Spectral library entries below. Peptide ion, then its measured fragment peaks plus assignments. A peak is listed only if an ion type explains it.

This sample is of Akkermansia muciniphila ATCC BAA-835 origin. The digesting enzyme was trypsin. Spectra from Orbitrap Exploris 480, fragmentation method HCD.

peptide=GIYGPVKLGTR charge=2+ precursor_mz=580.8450
136.076 57 Y immonium
143.118 38 a2+
171.113 13 b2+
175.119 10 y1+
333.187 8 y3+
334.177 6 b3+
385.748 26 y7++
414.258 52 y8++
446.272 14 y4+
495.790 100 y9++
571.843 9 precursor-H2O++
574.369 19 y5+
673.442 7 y6+
770.489 46 y7+
827.510 61 y8+
990.574 47 y9+
Reliability: confident, 99%